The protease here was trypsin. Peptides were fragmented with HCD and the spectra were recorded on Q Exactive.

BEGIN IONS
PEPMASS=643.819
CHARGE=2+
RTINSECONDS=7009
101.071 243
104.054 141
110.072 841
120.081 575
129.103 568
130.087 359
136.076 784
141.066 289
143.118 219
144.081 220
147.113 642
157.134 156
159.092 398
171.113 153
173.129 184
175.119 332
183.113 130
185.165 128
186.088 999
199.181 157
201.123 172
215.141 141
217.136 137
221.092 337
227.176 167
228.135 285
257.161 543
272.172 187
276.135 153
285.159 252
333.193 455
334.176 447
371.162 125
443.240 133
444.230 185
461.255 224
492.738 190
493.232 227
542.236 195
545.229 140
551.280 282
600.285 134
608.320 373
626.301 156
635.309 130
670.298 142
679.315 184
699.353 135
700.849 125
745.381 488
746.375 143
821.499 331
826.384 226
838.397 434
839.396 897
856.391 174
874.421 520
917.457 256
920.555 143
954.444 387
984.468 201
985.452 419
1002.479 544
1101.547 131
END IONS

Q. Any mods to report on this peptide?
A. No reportable modification.

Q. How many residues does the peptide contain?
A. Peptide length = 11 residues.

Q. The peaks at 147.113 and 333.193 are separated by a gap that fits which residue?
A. Measured gap 186.080 versus residue mass 186.079: a match to tryptophan (W).

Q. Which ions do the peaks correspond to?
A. b3 = 186.088; H immonium = 110.072; y1 = 147.113; F immonium = 120.081; y1-H2O = 129.103; y7 = 1002.479; a4 = 257.161; y6 = 874.421; y5 = 745.381; y2 = 333.193; y7-NH3 = 985.452; W immonium = 159.092; b9 = 954.444; y4 = 608.320; y1-NH3 = 130.087; int VQ = 228.135; y8^2+ = 551.280; b4 = 285.159; Q immonium = 101.071; y7-NH3^2+ = 493.232; b8 = 826.384; y3 = 461.255; int AV-CO = 143.118; y7-H2O = 984.468; int QEHF = 542.236; y7-H2O^2+ = 492.738; y3-NH3 = 444.230; b7 = 679.315; int AV = 171.113; int FQ = 276.135; y3-H2O = 443.240; y8 = 1101.547; parent-NH3^2+ = 635.309

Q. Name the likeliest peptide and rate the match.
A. GGAVQEHFQWK [99%]

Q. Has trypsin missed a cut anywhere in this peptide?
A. No missed sites.